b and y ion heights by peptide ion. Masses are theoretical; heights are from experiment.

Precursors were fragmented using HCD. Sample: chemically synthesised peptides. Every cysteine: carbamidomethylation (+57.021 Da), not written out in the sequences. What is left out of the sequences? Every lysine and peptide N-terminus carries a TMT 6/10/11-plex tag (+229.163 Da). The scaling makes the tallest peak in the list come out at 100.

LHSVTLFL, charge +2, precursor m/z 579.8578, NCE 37
• 132.1019,9 "y1"
• 279.1703,44 "y2"
• 333.7104,44 "b4++"
• 343.2543,25 "b1"
• 384.2343,100 "b5++"
• 440.7763,16 "b6++"
• 480.3132,38 "b2"
• 514.3105,6 "b7++"
• 567.3452,47 "b3"
• 666.4136,38 "b4"
• 767.4613,56 "b5"
• 880.5453,22 "b6"

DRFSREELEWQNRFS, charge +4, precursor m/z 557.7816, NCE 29
• 383.8665,50 "b7+++"
• 464.5754,100 "b9+++"
• 523.2623,50 "y4"
• 569.2880,50 "b11+++"
• 628.6431,25 "y14+++"
• 651.3209,50 "y5"
• 696.3595,25 "b9++"
• 837.4002,25 "y6"

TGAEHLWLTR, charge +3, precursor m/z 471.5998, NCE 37
• 175.1190,18 "y1"
• 276.1666,6 "y2"
• 331.2179,3 "b1"
• 363.1926,41 "b5++"
• 388.2393,7 "b2"
• 389.2507,20 "y3"
• 413.2401,4 "y6++"
• 419.7346,4 "b6++"
• 459.2765,27 "b3"
• 513.2800,1 "y8++"
• 575.3300,65 "y4"
• 588.3190,100 "b4"
• 688.4141,36 "y5"
• 725.3780,11 "b5"
• 825.4730,4 "y6"
• 838.4620,1 "b6"

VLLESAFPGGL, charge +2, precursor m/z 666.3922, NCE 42
• 132.1019,14 "y1"
• 189.1234,12 "y2"
• 246.1448,17 "y3"
• 329.2386,59 "b1"
• 343.1976,100 "y4"
• 442.3227,72 "b2"
• 490.2660,3 "y5"
• 555.4067,48 "b3"
• 684.4493,65 "b4"
• 771.4814,80 "b5"
• 842.5185,35 "b6"
• 989.5869,5 "b7"

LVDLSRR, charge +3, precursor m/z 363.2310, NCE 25
• 175.1190,9 "y1"
• 209.6297,1 "y3++"
• 266.1717,100 "y4++"
• 343.2543,9 "b1"
• 373.2194,2 "y6++"
• 418.2521,2 "y3"
• 442.3227,7 "b2"
• 457.2870,5 "b6++"
• 557.3496,57 "b3"
• 670.4337,1 "b4"

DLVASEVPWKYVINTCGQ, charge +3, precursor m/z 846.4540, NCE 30
• 147.0764,13 "y1"
• 204.0979,14 "y2"
• 345.1971,6 "b1"
• 364.1285,21 "y3"
• 579.2191,14 "y5"
• 628.3867,13 "b4"
• 692.3032,10 "y6"
• 792.4635,39 "b10++"
• 797.9161,12 "y11++"
• 844.4614,40 "b6"
• 873.9952,47 "b11++"
• 923.5294,100 "b12++"
• 943.5298,30 "b7"
• 980.0714,74 "b13++"
• 1037.0929,23 "b14++"
• 1087.6167,9 "b15++"
• 1167.6321,10 "b16++"

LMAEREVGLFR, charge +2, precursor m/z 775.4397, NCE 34
• 175.1190,77 "y1"
• 322.1874,8 "y2"
• 343.2543,100 "b1"
• 415.7414,5 "b5++"
• 438.7561,8 "y7++"
• 474.2948,31 "b2"
• 480.2627,4 "b6++"
• 492.2929,9 "y4"
• 529.7969,4 "b7++"
• 545.3318,20 "b3"
• 558.3077,8 "b8++"
• 591.3613,23 "y5"
• 614.8497,6 "b9++"
• 674.3745,29 "b4"
• 720.4039,15 "y6"
• 830.4756,8 "b5"
• 876.5050,6 "y7"
• 1115.6080,7 "b8"

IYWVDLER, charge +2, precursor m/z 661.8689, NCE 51
• 175.1190,100 "y1"
• 304.1616,10 "y2"
• 343.2543,76 "b1"
• 417.2456,41 "y3"
• 506.3176,60 "b2"
• 532.2725,4 "y4"
• 631.3409,3 "y5"
• 692.3969,17 "b3"
• 791.4653,1 "b4"
• 817.4203,2 "y6"
• 906.4922,7 "b5"
• 980.4836,1 "y7"

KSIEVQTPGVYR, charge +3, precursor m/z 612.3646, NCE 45
• 175.1190,56 "y1"
• 294.2177,12 "b1++"
• 296.1661,5 "y5++"
• 337.7337,38 "b2++"
• 338.1823,11 "y2"
• 394.2757,24 "b3++"
• 437.2507,5 "y3"
• 458.7970,100 "b4++"
• 494.2722,11 "y4"
• 508.3312,28 "b5++"
• 572.3605,35 "b6++"
• 587.4281,10 "b1"
• 591.3250,50 "y5"
• 622.8843,9 "b7++"
• 674.4601,9 "b2"
• 692.3726,11 "y6"
• 699.9215,2 "b9++"
• 787.5442,7 "b3"
• 820.4312,11 "y7"
• 830.9874,1 "b11++"
• 916.5868,24 "b4"
• 919.4996,15 "y8"
• 1015.6552,8 "b5"
• 1048.5422,9 "y9"
• 1143.7137,5 "b6"
• 1161.6262,4 "y10"
• 1248.6583,9 "y11"

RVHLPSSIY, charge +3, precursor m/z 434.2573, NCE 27
• 182.0812,37 "y1"
• 295.1652,1 "y2"
• 368.2450,5 "b4++"
• 416.7714,2 "b5++"
• 460.2874,10 "b6++"
• 503.8034,100 "b7++"
• 560.3455,39 "b8++"
• 622.3986,1 "b3"
• 735.4827,3 "b4"
• 1006.5995,4 "b7"

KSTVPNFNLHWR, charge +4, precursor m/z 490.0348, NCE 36
• 175.1190,20 "y1"
• 249.6322,13 "y3++"
• 294.2177,2 "b1++"
• 306.1743,4 "y4++"
• 337.7337,4 "b2++"
• 361.1983,26 "y2"
• 363.1957,2 "y5++"
• 388.2575,48 "b3++"
• 436.7299,2 "y6++"
• 437.7917,100 "b4++"
• 498.2572,36 "y3"
• 542.2778,2 "y8++"
• 543.3396,87 "b6++"
• 587.4281,1 "b1"
• 595.0067,1 "b11+++"
• 611.3412,21 "y4"
• 616.8738,17 "b7++"
• 673.8953,18 "b8++"
• 725.3842,20 "y5"
• 730.4373,2 "b9++"
• 775.5078,3 "b3"
• 872.4526,8 "y6"
• 874.5762,9 "b4"
• 986.4955,4 "y7"
• 1083.5482,3 "y8"
• 1085.6719,2 "b6"